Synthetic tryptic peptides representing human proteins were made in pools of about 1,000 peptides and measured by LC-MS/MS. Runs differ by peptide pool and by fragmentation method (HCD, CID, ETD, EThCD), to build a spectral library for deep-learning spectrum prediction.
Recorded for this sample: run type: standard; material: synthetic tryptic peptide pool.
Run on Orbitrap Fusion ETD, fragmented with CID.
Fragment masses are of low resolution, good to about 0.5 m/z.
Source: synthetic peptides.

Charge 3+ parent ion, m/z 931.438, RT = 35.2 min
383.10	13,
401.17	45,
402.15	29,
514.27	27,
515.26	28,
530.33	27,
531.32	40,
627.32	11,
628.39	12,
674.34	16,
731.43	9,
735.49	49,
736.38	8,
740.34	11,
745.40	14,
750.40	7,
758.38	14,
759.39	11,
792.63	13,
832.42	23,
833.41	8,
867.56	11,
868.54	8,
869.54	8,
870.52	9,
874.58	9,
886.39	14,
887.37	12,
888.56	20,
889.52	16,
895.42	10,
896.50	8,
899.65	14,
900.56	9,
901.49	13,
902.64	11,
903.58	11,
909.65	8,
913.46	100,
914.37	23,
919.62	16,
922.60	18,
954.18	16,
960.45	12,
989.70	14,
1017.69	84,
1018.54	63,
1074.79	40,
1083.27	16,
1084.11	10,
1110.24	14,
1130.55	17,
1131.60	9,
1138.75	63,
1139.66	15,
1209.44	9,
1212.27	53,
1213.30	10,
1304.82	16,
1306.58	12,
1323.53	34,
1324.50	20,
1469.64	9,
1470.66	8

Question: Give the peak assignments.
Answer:
mz,ion
383.10,y3
627.32,b7-H2O
674.34,y6
735.49,y16^2+
740.34,b8-H2O or y23^3+
745.40,y7
758.38,b8
792.63,y17^2+
832.42,y8
833.41,y8 isotope
886.39,b10 or y9-NH3
888.56,b18^2+
903.58,y9
954.18,y19^2+
960.45,y10
989.70,y20^2+
1017.69,y11 or y21^2+
1074.79,y22^2+
1110.24,y23^2+
1130.55,y12
1131.60,y12 isotope
1138.75,y24^2+
1209.44,b12
1212.27,y25^2+
1304.82,y27^2+
1306.58,b13-NH3
1323.53,b13
1324.50,b13 isotope
1469.64,y16
1470.66,y16 isotope

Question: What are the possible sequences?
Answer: SPGQFGALGAC[Carbamidomethyl]YNPGGQLGGASAGAYHAR - almost certain

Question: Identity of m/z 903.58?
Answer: The signal at m/z 903.58 is annotated y9: the last 9 residues (ASAGAYHAR), charge 1+.